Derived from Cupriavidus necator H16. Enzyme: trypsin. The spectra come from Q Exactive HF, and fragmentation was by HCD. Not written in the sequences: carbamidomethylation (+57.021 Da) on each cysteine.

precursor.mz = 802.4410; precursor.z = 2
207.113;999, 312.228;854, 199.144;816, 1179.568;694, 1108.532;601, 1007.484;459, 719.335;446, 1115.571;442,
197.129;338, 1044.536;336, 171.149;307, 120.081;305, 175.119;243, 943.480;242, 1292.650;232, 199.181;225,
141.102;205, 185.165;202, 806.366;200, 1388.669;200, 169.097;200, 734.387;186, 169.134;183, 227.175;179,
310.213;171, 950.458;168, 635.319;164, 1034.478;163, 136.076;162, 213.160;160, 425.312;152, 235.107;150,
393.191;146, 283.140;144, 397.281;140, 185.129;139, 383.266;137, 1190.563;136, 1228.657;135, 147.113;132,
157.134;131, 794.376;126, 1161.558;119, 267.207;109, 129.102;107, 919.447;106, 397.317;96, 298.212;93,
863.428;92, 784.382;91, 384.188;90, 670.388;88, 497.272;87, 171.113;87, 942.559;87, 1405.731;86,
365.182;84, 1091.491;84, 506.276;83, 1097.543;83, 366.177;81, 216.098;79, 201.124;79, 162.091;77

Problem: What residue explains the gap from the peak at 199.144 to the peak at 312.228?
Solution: The observed gap, 113.084, agrees with the residue mass of leucine or isoleucine (L/I), 113.084.

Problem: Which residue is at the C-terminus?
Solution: Arginine, symbol R.

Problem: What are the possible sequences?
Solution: VVLIATGSEVEIAM(+15.99)R (firm, 99%)

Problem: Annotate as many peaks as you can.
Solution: 312.228 is b3, 199.144 is b2, 1179.568 is y11, 1108.532 is y10, 1007.484 is y9, 1115.571 is y11-CH4SO, 1044.536 is y10-CH4SO, 171.149 is a2, 175.119 is y1, 943.480 is y9-CH4SO, 1292.650 is y12, 734.387 is y6, 950.458 is y8, 635.319 is y5, 425.312 is b4, 393.191 is y3, 397.281 is internal-VLIA, 1228.657 is y12-CH4SO, 1161.558 is y11-H2O, 397.317 is a4, 298.212 is internal-LIA, 863.428 is y7, 670.388 is y6-CH4SO, 1405.731 is y13, 506.276 is y4

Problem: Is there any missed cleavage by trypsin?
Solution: Zero missed sites.

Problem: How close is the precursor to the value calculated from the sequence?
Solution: Since the calculated m/z is 802.4398, the error works out to +1.5 ppm.

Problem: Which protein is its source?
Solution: Transketolase, chromosomal (cbbTC, P21725), residues 557 to 571.

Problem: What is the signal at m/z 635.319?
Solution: The ion y5 gives the peak at m/z 635.319; it corresponds to the last 5 residues (EIAMR), charge 1+.